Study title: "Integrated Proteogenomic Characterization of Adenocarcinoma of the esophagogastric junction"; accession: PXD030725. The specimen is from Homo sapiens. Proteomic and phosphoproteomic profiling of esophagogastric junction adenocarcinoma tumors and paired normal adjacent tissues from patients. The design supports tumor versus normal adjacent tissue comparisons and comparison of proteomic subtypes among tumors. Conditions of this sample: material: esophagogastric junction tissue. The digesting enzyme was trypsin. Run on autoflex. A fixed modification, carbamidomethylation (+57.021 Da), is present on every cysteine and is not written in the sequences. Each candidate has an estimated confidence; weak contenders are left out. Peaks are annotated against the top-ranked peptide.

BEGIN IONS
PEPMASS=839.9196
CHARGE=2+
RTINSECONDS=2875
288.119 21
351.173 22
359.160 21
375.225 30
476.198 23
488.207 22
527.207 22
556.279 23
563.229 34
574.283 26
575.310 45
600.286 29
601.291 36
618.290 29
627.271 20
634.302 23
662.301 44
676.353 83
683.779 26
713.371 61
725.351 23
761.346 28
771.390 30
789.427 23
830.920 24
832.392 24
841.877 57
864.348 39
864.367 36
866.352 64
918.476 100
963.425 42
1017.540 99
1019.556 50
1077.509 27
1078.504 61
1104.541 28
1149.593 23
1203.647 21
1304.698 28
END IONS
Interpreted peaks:
y3 +EVK 375.225
y5 +AE 575.310
y6 +T 676.353
y7 +L 789.427
y8 +E 918.476
y9 +V 1017.540
y11 +SV 1203.647
y12 +T 1304.698
b5 476.198
b6 +S 563.229
b7 +V 662.301
b11 1104.541
a7 634.302
precursor-H2O++ 830.920
internal TGE 288.119
Proposed peptides: {"STGETSVVELTAEEVK": "99%"}
Elemental formula: C70H119N17O30 | Calculated monoisotopic mass: 1677.8309 Da | Mass error: -3.7 ppm | Matched intensity: 43% | Bonds covered: 9 of 15 | Protein: Mitochondrial 10-formyltetrahydrofolate dehydrogenase (ALDH1L2, Q3SY69) | Residues: 328-343 | Taxon: Homo sapiens | Measured neutral mass: 1677.825 Da | Order not shown by the fragments: S1-E4, A12-E13, E14-K16